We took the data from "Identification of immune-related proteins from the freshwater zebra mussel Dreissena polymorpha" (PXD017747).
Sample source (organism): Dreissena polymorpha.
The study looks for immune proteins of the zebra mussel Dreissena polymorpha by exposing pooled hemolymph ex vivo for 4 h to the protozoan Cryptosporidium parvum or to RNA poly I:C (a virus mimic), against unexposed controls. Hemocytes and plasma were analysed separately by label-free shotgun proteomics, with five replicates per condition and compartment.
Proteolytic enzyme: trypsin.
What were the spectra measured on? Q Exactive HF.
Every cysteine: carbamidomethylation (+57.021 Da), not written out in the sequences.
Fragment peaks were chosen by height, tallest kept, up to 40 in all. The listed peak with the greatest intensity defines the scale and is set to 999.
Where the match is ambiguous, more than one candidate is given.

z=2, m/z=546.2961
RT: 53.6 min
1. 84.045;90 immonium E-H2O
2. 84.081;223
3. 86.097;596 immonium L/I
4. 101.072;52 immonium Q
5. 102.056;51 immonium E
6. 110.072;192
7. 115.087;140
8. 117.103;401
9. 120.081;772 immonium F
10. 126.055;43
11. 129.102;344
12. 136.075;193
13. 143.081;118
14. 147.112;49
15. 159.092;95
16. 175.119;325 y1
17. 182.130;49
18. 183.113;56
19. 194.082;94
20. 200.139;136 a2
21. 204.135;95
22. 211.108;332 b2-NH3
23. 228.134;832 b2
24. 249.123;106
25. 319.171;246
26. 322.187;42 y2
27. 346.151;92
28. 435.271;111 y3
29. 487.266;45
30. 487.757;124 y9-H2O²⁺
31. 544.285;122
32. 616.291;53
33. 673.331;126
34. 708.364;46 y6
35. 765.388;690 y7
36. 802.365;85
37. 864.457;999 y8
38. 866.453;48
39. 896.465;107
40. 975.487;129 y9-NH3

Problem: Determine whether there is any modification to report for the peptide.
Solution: Modifications to report: none.

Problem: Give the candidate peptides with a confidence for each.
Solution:
  VQVGGSELFR	0.99

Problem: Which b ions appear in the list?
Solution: b2.

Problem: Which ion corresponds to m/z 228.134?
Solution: The ion observed at m/z 228.134 is b2. It represents the first 2 residues (VQ), charge 1+.